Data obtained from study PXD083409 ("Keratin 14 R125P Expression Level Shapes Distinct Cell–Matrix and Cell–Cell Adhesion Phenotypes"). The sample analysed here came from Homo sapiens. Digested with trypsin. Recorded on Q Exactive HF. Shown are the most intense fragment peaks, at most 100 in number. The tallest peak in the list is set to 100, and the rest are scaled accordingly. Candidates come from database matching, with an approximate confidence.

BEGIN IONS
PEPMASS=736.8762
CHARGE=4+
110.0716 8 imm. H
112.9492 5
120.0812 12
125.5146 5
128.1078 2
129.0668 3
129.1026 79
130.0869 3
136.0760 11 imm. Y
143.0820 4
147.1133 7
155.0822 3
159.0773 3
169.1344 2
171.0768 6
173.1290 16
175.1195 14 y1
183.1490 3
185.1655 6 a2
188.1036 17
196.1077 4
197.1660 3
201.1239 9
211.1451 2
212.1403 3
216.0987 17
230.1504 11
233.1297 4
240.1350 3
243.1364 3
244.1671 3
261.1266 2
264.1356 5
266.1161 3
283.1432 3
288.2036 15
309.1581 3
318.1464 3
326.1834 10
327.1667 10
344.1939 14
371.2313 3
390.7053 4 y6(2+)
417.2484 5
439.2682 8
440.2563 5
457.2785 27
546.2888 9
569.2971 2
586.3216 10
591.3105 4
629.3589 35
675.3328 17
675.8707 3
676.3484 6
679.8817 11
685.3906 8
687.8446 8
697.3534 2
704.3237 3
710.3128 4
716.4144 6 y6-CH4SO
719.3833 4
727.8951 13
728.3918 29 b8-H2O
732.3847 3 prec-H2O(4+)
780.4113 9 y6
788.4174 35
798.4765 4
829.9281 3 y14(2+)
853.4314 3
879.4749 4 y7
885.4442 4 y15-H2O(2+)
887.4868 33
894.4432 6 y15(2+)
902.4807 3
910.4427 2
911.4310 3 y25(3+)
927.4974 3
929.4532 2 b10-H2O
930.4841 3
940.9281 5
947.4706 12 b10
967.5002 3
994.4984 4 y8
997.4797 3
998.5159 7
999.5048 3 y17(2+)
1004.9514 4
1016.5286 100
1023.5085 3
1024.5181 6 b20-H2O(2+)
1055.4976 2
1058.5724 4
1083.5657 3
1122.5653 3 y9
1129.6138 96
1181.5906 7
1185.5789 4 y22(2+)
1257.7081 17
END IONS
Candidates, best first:
#1 VIQPHGGGSNPLEGTQHLQDVPYVM[+15.9949]VR: very likely
PTMs: oxidation on M25
Calculated mass: 2943.4661 Da
Cleavages seen: 10 of 26
Protein match: Desmoglein-2 (DSG2, Q14126)
Protein positions: 991-1017
Taxon: Homo sapiens
Residues the ladder does not order: V1-I2, Q3-H5, G6-N10, P11-L12, G14-L18, P22-V26